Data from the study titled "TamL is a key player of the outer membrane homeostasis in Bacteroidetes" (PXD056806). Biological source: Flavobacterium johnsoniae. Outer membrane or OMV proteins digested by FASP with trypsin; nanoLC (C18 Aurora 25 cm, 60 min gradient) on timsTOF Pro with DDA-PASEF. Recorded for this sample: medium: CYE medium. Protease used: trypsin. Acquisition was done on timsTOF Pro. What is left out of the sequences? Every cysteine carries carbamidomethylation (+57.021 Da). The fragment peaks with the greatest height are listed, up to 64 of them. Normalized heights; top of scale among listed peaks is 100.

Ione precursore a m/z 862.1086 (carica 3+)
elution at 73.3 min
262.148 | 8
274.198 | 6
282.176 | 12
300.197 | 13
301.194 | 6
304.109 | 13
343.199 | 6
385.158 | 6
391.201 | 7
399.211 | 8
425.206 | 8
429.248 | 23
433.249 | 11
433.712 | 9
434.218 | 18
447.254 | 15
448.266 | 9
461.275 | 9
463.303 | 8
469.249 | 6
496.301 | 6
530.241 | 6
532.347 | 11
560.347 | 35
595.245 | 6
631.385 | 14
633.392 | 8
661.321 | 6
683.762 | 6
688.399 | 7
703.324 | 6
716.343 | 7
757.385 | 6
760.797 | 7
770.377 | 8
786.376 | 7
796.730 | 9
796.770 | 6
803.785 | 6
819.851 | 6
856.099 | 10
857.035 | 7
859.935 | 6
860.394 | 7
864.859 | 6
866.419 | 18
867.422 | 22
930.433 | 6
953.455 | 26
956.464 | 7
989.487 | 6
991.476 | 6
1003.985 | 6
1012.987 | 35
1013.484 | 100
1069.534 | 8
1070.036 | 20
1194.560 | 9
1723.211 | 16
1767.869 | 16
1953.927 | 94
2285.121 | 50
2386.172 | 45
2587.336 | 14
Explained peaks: y2 +SR = 262.148, y3 +H = 399.211, y8 = 866.419, y8++ = 433.712, y9 +S = 953.455, y17 = 1767.869, y19 +GE = 1953.927, y20++ +A = 1012.987, y21++ +I = 1069.534, y22 +F = 2285.121, y23 +T = 2386.172, b3 +VVT = 300.197, b4 +F = 447.254, b5 +I = 560.347, b6 +A = 631.385, b7 +G = 688.399, b10 +EGD = 989.487, y8-NH3++ = 425.206, y20-H2O++ = 1003.985, b3-H2O = 282.176, b4-H2O = 429.248, a5 = 532.347, prec-H2O+++ = 856.099, int. TFIA = 433.249, int. VTFI = 461.275, y21++ isotope = 1070.036
Best candidate: VVTFIAGEGDISTDLLSPGNQAHSR
Chance of being right: 99%
Modified residues: none; Molecular formula: C111H178N32O39; Theoretical neutral mass: 2583.2929 Da; Mass error: +4.3 ppm; Matched intensity: 57%; Backbone bonds with an ion: 12 of 24; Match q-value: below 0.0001; Neutral mass: 2583.304 Da; Order not shown by the fragments: G9-D10, I11-L16, P18-A22, S24-R25